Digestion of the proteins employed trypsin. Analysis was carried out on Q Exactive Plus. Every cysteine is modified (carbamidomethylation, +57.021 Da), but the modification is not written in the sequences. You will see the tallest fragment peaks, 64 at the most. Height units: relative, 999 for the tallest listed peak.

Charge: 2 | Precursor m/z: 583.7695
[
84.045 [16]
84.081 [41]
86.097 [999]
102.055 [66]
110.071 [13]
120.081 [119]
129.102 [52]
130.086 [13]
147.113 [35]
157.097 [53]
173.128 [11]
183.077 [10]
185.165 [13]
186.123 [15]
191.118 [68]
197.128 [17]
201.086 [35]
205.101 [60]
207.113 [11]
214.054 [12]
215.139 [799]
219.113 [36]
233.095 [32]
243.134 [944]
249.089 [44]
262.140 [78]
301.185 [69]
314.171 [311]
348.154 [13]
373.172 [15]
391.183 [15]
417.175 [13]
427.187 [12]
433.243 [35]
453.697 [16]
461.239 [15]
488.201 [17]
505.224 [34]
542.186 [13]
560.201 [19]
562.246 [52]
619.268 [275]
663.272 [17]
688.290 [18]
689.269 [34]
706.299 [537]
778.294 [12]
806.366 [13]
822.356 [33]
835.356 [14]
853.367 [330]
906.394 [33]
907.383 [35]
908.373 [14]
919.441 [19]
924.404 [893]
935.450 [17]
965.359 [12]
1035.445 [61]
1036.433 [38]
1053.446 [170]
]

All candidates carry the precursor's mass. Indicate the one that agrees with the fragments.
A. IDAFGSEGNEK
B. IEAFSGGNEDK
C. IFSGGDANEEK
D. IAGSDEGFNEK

B - IEAFSGGNEDK.

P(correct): 99%
Fragment annotation: 147.113 is y1+, 262.140 is y2+, 391.183 is y3+, 505.224 is y4+, 562.246 is y5+, 619.268 is y6+, 706.299 is y7+, 853.367 is y8+, 427.187 is y8++, 924.404 is y9+, 1053.446 is y10+, 243.134 is b2+, 314.171 is b3+, 461.239 is b4+, 129.102 is y1-H2O+, 130.086 is y1-NH3+, 373.172 is y3-H2O+, 488.201 is y4-NH3+, 688.290 is y7-H2O+, 689.269 is y7-NH3+, 835.356 is y8-H2O+, 906.394 is y9-H2O+, 907.383 is y9-NH3+, 453.697 is y9-H2O++, 1035.445 is y10-H2O+, 215.139 is a2+, 433.243 is a4+, 183.077 is internal-EA-H2O, 191.118 is internal-AF-CO, 201.086 is internal-EA, 219.113 is internal-AF, 348.154 is internal-EAF, 84.045 is imm(E-H2O), 84.081 is imm(K-NH3), 86.097 is imm(L/I), 102.055 is imm(E), 120.081 is imm(F)